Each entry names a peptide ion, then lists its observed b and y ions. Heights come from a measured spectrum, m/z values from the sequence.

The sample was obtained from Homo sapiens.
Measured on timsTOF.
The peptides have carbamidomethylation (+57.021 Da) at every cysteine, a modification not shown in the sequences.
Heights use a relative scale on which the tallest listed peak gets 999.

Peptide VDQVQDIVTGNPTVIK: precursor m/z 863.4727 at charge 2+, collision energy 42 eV
260.197(252) y(2)+
343.161(915) b(3)+
359.265(227) y(3)+
442.230(588) b(4)+
557.366(672) y(5)+
570.288(504) b(5)+
671.409(479) y(6)+
685.315(487) b(6)+
728.430(999) y(7)+
798.399(420) b(7)+
829.478(722) y(8)+
897.468(588) b(8)+
928.546(562) y(9)+
998.515(319) b(9)+
1041.630(369) y(10)+
1156.657(831) y(11)+
1284.716(92) y(12)+
1383.784(420) y(13)+

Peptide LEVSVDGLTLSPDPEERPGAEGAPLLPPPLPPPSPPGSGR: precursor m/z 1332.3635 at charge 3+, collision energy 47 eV
429.234(999) b(4)+
570.299(381) y(6)+
676.870(662) y(14)++
813.435(298) b(8)+
851.437(453) y(9)+
914.483(132) b(9)+
948.490(215) y(10)+
1114.599(199) b(11)+
1265.637(292) b(25)++
1322.179(260) b(26)++
1326.679(497) b(13)+
1352.732(364) y(14)+

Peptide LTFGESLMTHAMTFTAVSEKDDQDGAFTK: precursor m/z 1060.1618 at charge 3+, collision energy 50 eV
395.229(656) y(3)+
419.229(353) b(4)+
638.314(174) y(6)+
670.802(518) y(12)++
720.336(999) y(13)++
766.373(277) y(7)+
996.427(297) y(9)+
1031.475(287) y(19)++
1117.535(46) b(10)+
1207.056(236) b(22)++
1316.107(302) y(24)++

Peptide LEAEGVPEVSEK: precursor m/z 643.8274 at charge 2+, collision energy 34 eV
243.134(108) b(2)+
276.155(21) y(2)+
314.171(99) b(3)+
363.187(117) y(3)+
443.214(43) b(4)+
462.256(59) y(4)+
500.235(80) b(5)+
591.298(93) y(5)+
599.304(99) b(6)+
688.351(999) y(6)+
696.356(20) b(7)+
787.420(70) y(7)+
844.441(289) y(8)+
973.484(121) y(9)+
1011.499(9) b(10)+
1044.521(318) y(10)+
1173.563(41) y(11)+

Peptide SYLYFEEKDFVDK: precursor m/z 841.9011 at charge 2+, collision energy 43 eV
251.103(497) b(2)+
361.208(999) y(3)+
364.187(609) b(3)+
508.277(497) y(4)+
527.250(443) b(4)+
623.304(372) y(5)+
674.318(420) b(5)+
751.398(343) y(6)+
880.441(390) y(7)+
1009.484(390) y(8)+
1156.552(396) y(9)+
1175.526(443) b(9)+
1319.615(307) y(10)+
1322.594(213) b(10)+

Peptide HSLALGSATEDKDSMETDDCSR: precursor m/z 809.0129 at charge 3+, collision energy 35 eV
225.098(322) b(2)+
409.219(392) b(4)+
522.303(493) b(5)+
579.325(386) b(6)+
652.236(266) y(5)+
666.357(234) b(7)+
672.264(487) y(11)++
729.777(468) y(12)++
753.283(405) y(6)+
794.299(449) y(13)++
952.368(999) y(17)++
1008.910(329) y(18)++
1013.366(164) y(8)+
1100.398(63) y(9)+
1100.970(525) y(20)++
1144.486(386) y(21)++
1215.425(253) y(10)+

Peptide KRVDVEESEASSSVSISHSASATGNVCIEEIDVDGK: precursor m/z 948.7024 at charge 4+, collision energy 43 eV
319.161(779) y(3)+
418.230(790) y(4)+
428.730(648) b(7)++
533.257(560) y(5)+
646.341(999) y(6)+
775.383(582) y(7)+
895.942(977) b(17)++
904.426(714) y(8)+
1017.510(604) y(9)+
1122.541(900) b(22)++
1177.541(516) y(10)+

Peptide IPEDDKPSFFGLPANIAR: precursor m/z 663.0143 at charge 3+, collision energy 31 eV
473.283(278) y(4)+
479.777(323) y(9)++
544.320(313) y(5)+
588.782(388) b(10)++
641.373(999) y(6)+
673.835(428) b(12)++
709.401(462) y(13)++
754.457(239) y(7)+
811.478(239) y(8)+
871.443(437) b(16)++
937.476(159) y(17)++
958.547(114) y(9)+

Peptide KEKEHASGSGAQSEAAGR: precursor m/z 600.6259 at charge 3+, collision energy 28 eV
374.215(581) y(4)+
434.220(554) b(8)++
503.257(309) y(5)+
515.282(999) b(4)+
541.765(763) b(11)++
590.289(699) y(6)+
605.794(781) b(12)++
649.310(109) b(13)++
652.341(309) b(5)+
718.348(527) y(7)+
723.378(409) b(6)+
789.385(354) y(8)+
846.406(472) y(9)+
990.460(164) y(11)+
1011.485(390) b(10)+
1077.492(227) y(12)+
1082.522(318) b(11)+